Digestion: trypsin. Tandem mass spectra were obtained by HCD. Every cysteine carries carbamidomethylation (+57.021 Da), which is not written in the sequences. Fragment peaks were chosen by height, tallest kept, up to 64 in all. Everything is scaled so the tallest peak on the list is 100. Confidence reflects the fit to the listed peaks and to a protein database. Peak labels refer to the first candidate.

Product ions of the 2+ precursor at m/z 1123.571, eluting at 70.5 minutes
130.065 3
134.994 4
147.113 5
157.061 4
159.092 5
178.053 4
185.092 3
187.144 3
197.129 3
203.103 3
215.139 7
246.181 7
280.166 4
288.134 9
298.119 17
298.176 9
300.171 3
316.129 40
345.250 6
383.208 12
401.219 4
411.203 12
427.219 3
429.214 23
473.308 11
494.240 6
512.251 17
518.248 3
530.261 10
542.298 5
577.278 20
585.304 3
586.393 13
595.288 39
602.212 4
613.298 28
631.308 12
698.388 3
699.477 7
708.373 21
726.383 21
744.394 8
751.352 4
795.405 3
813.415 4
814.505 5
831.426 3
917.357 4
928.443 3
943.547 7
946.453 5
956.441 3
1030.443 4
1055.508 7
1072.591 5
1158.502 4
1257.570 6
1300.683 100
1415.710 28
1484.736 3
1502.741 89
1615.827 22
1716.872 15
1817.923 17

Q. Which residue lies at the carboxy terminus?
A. Residue: lysine (K).

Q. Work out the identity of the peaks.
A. [(147.11, "y1 +K"), (246.18, "y2 +V"), (345.25, "y3 +V"), (473.31, "y4 +Q"), (586.39, "y5 +L"), (699.48, "y6 +I"), (814.51, "y7 +D"), (943.55, "y8 +E"), (1072.59, "y9 +E"), (1300.68, "y11 +PM"), (1415.71, "y12 +D"), (1502.74, "y13 +S"), (1615.83, "y14 +I"), (1716.87, "y15 +T"), (1817.92, "y16 +T"), (316.13, "b2 +EW"), (429.21, "b3 +I"), (530.26, "b4 +T"), (631.31, "b5 +T"), (744.39, "b6 +I"), (831.43, "b7 +S"), (946.45, "b8 +D"), (1484.74, "y13-18"), (298.12, "b2-18"), (411.20, "b3-18"), (512.25, "b4-18"), (613.30, "b5-18"), (726.38, "b6-18"), (813.42, "b7-18"), (928.44, "b8-18"), (288.13, "a2"), (401.22, "a3"), (185.09, "int TT-18"), (187.14, "int IT-28"), (197.13, "int IT-18"), (203.10, "int TT"), (215.14, "int IT"), (300.17, "int WI"), (602.21, "int PMEED"), (159.09, "imm W")]

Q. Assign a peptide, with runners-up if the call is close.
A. EWITTISDPMEEDILQVVK
How sure: 99%

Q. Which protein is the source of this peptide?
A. DNA repair protein REV1 (REV1, Q9UBZ9), residues 1174 to 1192.